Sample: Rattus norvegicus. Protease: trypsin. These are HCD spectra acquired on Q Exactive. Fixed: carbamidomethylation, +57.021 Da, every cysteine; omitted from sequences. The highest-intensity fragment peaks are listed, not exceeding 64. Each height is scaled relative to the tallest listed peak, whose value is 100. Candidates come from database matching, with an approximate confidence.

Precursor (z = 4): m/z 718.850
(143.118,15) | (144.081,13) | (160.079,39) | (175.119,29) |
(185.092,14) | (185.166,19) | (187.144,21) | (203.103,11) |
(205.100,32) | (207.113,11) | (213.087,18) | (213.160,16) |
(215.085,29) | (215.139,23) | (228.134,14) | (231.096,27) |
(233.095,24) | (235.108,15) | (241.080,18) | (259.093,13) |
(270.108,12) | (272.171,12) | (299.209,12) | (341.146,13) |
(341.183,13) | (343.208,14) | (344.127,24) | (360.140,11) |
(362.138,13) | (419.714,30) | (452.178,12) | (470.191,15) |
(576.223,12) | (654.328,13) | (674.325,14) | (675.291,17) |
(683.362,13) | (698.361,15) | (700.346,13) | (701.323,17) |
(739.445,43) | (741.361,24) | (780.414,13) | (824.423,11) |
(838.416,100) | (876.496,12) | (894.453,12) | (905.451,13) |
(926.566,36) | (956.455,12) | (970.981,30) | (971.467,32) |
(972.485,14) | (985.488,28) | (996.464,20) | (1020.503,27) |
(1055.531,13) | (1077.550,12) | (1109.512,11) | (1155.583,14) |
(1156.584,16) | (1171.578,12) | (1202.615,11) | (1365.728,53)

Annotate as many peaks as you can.
175.119: y1 +R
272.171: y2 +P
343.208: y3 +A
654.328: y6 +SSH
741.361: y7 +S
838.416: y8 +P
419.714: y8^2
985.488: y9 +F
1155.583: y11 +GL
1365.728: y13 +PL
683.362: y13^2
780.414: y15^2 +GH
905.451: y17^2 +YS
970.981: y18^2 +M
1020.503: y19^2 +V
233.095: b2 +MT
362.138: b3 +E
215.085: b2-18
344.127: b3-18
205.100: a2
185.092: int. PS
185.166: int. LV-28
187.144: int. TL-28
203.103: int. TE-28
213.087: int. TE-18
213.160: int. LV
215.139: int. TL
231.096: int. TE
241.080: int. EE-18
259.093: int. EE
360.140: int. TEE
1156.584: y11 13C

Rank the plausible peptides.
MTEEQTLVMYSGHPLGLFPSSSHAPR
Confidence: 99%

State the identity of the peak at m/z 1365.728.
m/z 1365.728 is identified as y13, representing the last 13 residues (PLGLFPSSSHAPR), charge 1+.

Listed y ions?
y1, y2, y3, y6, y7, y8, y9, y11, y13, y15, y17, y18 and y19.